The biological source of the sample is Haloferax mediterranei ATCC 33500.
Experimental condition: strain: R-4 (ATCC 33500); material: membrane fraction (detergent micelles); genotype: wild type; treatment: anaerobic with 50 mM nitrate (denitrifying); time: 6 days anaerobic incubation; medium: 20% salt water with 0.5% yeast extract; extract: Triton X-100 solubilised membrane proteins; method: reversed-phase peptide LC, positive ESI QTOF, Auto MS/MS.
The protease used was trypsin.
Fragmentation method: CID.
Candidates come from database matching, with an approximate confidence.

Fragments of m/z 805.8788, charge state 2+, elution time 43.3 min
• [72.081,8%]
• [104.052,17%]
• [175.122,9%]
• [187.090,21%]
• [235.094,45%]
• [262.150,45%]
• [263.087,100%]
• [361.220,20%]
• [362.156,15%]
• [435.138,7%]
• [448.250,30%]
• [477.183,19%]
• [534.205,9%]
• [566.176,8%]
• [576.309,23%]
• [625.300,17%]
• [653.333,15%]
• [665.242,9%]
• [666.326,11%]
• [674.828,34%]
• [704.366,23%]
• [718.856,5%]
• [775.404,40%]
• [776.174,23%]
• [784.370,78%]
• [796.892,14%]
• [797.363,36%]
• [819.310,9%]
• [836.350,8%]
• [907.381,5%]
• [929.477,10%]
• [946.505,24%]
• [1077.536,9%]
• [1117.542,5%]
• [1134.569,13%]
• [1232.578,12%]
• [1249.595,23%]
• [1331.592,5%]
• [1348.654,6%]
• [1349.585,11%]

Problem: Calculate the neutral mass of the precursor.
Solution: 1609.743 Da [(m/z − 1.00728) × 2].

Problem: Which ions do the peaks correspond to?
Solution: {"y(1)+ +R": 175.12, "y(2)+ +S": 262.15, "y(3)+ +V": 361.22, "y(4)+ +S": 448.25, "y(5)+ +Q": 576.31, "y(6)+ +Q": 704.37, "y(7)+ +A": 775.40, "y(8)+ +K(carb)": 946.51, "y(9)+ +M": 1077.54, "y(10)+ +G": 1134.57, "y(11)+ +D": 1249.60, "y(11)++": 625.30, "y(12)+ +V": 1348.65, "y(12)++": 674.83, "b(2)+ +MM": 263.09, "b(3)+ +V": 362.16, "b(4)+ +D": 477.18, "b(5)+ +G": 534.21, "b(6)+ +M": 665.24, "b(7)+ +K(carb)": 836.35, "b(8)+ +A": 907.38, "b(12)+": 1349.59, "y(8)-NH3+": 929.48, "y(10)-NH3+": 1117.54, "y(11)-NH3+": 1232.58, "y(12)-NH3++": 666.33, "b(7)-NH3+": 819.31, "b(12)-H2O+": 1331.59, "a(2)+": 235.09, "precursor-NH3++": 797.36, "immonium V": 72.08, "immonium M": 104.05}

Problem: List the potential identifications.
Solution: MMVDGMK(carb)AQQSVSR
Certainty: fairly confident, 90%

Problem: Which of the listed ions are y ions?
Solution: y1, y2, y3, y4, y5, y6, y7, y8, y9, y10, y11 and y12.

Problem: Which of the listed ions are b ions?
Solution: b2, b3, b4, b5, b6, b7, b8 and b12.